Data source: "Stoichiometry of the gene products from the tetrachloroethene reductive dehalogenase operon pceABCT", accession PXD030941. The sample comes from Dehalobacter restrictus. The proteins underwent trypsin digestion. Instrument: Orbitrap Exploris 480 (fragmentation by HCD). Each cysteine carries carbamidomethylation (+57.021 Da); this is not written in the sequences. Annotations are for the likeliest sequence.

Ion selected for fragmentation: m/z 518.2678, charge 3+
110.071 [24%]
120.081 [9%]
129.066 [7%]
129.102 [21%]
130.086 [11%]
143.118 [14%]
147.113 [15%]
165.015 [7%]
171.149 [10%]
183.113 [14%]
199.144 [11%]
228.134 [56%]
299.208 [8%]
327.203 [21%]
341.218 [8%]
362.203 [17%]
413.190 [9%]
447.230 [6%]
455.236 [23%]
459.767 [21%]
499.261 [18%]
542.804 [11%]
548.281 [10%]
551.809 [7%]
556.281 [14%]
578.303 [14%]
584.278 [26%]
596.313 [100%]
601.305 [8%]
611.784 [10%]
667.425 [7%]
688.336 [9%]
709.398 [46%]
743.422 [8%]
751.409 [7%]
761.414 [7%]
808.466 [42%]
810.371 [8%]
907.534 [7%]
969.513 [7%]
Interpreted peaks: 584.278 (b5) | 110.071 (H immonium) | 455.236 (b4) | 129.102 (y1-18) | 147.113 (y1) | 556.281 (a5) | 130.086 (y1-17) | 611.784 (b10(2+)) | 413.190 (internal FHQ) | 120.081 (F immonium) | 810.371 (b7) | 743.422 (y6) | 969.513 (y8)
Rank 1: RSPNEPEFHQALK
Conf.: 90%
Close rivals: -
Molecular formula: C68H105N21O21
Calculated monoisotopic mass: 1551.7794 Da
Error: +1.4 ppm
Share of listed intensity explained: 27%
Backbone bonds with an ion: 5 of 12
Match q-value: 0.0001
Organism: Dehalobacter restrictus
Measured neutral mass: 1551.782 Da
Residues whose order the peaks leave open: R1-N4, P6-E7, F8-Q10, A11-L12
Apparently also in the isolation window: GAVVLPHGTGK (2+), giving 129.066 (b2) | 228.134 (b3) | 327.203 (b4) | 362.203 (y4) | 499.261 (y5) | 596.313 (y6) | 709.398 (y7) | 808.466 (y8) | 907.534 (y9)